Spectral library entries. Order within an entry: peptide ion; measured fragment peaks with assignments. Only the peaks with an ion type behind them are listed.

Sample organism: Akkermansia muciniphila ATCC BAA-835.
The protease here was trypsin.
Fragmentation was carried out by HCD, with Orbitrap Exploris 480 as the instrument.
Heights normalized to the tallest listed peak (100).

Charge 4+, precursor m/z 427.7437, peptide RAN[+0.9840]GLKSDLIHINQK
```
101.071 | 7 imm. Q
110.071 | 50 imm. H
129.102 | 100 y1-H2O
130.086 | 10 y1-NH3
147.113 | 15 y1
211.120 | 6 b2-NH3
228.145 | 7 b2
316.151 | 8 internal SDL
320.182 | 15 y5^2+
343.172 | 38 b3
389.213 | 17 y3
399.227 | 6 y10^3+
400.195 | 28 b4
402.890 | 12 b11^3+
422.218 | 21 b8^2+
423.490 | 8 prec-NH3^4+
423.742 | 6 prec-NH3^4+ isotope
455.933 | 9 y12^3+
478.601 | 12 b13^3+
478.761 | 20 b9^2+
485.281 | 23 a5
502.297 | 25 y4
513.278 | 35 b5
534.296 | 21 y9^2+
589.834 | 13 y10-NH3^2+
598.346 | 11 y10^2+
603.834 | 22 b11^2+
639.360 | 23 y5
641.370 | 9 b6
```
Confidence: 99%

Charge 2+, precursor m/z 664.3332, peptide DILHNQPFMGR
```
101.071 | 12 imm. Q
110.071 | 74 imm. H
175.118 | 11 y1
201.123 | 73 a2
223.155 | 6 internal LH-CO
229.118 | 27 b2
232.141 | 10 y2
251.150 | 16 internal LH
252.109 | 12 internal HN
314.208 | 9 a3
380.169 | 7 internal HNQ
451.268 | 10 a4
479.262 | 19 b4
485.218 | 8 y8-NH3^2+
493.735 | 65 y8^2+
550.277 | 22 y9^2+
593.304 | 13 b5
607.303 | 69 y5
655.821 | 15 prec-NH3^2+
718.337 | 9 y6-NH3
721.363 | 14 b6
735.360 | 30 y6
832.378 | 10 y7-NH3
849.405 | 100 y7
986.465 | 51 y8
1099.547 | 12 y9
```
Confidence: 99%

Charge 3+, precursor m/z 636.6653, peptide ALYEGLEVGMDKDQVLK
```
102.055 | 4 imm. E
129.102 | 13 y1-H2O
130.086 | 6 y1-NH3
136.075 | 76 imm. Y
143.118 | 7 internal GL-CO
147.113 | 14 y1
157.133 | 100 a2
171.113 | 10 internal GL
185.128 | 33 b2
243.135 | 3 internal LE
260.196 | 16 y2
265.118 | 21 internal YE-CO
293.113 | 20 internal YE
300.156 | 15 internal EGL
348.191 | 5 b3
350.134 | 19 internal YEG
359.265 | 4 y3
429.197 | 8 internal EGLE
463.220 | 4 internal LYEG
487.320 | 8 y4
517.270 | 7 y9^2+
566.805 | 11 y10^2+
602.349 | 5 y5
622.323 | 9 y11-H2O^2+
622.816 | 4 y11-NH3^2+
631.326 | 13 y11^2+
687.866 | 7 y12^2+
716.379 | 43 y13^2+
730.446 | 10 y6
771.898 | 10 y14-H2O^2+
776.380 | 6 b7
780.900 | 29 y14^2+
845.468 | 10 y7
862.433 | 41 y15^2+
976.516 | 8 y8
1033.533 | 49 y9
1132.604 | 21 y10
1261.641 | 13 y11
```
Confidence: 99%

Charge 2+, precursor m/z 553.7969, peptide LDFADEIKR
```
120.081 | 71 imm. F
175.119 | 23 y1
191.118 | 10 internal FA-CO
201.123 | 29 a2
219.113 | 8 internal FA
229.118 | 39 b2
235.108 | 14 internal DF-CO
263.102 | 7 internal DF
286.187 | 2 y2-NH3
303.214 | 8 y2
330.687 | 6 y5^2+
334.140 | 8 internal DFA
358.174 | 2 b3-H2O
366.206 | 14 y6^2+
376.187 | 16 b3
416.298 | 14 y3
419.229 | 1 a4
431.223 | 2 y7-NH3^2+
439.740 | 78 y7^2+
447.225 | 2 b4
449.167 | 2 internal DFAD
463.184 | 2 internal FADE
488.249 | 3 y8-H2O^2+
497.254 | 40 y8^2+
527.330 | 2 y4-H2O
544.792 | 6 prec-H2O^2+
545.343 | 30 y4
562.253 | 2 b5
642.359 | 3 y5-H2O
643.346 | 4 y5-NH3
660.367 | 83 y5
691.296 | 2 b6
713.393 | 2 y6-H2O
731.405 | 100 y6
861.448 | 4 y7-NH3
878.474 | 90 y7
975.487 | 4 y8-H2O
976.476 | 5 y8-NH3
993.501 | 70 y8
```
Confidence: 99%

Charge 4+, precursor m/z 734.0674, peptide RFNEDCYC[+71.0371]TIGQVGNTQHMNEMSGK
```
101.071 | 4 imm. Q
129.102 | 5 y1-H2O
136.076 | 42 imm. Y
186.088 | 13 internal GQ
187.144 | 9 internal TI-CO
204.134 | 8 y2
215.140 | 4 internal TI
291.167 | 14 y3
422.208 | 7 y4
464.686 | 4 b7^2+
467.200 | 4 y8^2+
547.262 | 4 b4
638.770 | 5 y11^2+
649.768 | 4 b10-H2O^2+
662.289 | 16 b5
665.295 | 9 y6
667.285 | 38 y12^2+
708.312 | 5 y13-NH3^2+
716.820 | 30 y13^2+
765.299 | 51 b6
771.840 | 5 y14-H2O^2+
772.339 | 16 y14-NH3^2+
780.847 | 7 y14^2+
791.844 | 4 b13-H2O^2+
792.329 | 5 b13-NH3^2+
796.334 | 10 y7
800.355 | 7 y15-H2O^2+
800.848 | 20 b13^2+
809.360 | 100 y15^2+
857.397 | 4 y16-NH3^2+
865.903 | 24 y16^2+
900.369 | 11 a7
916.426 | 18 y17^2+
928.363 | 48 b7
933.396 | 17 y8
1061.460 | 5 y9
1102.411 | 9 b8
1162.500 | 6 y10
1185.447 | 21 b9-H2O
1203.458 | 23 b9
1316.546 | 4 b10
1333.570 | 14 y12
1432.623 | 4 y13
```
Confidence: 90%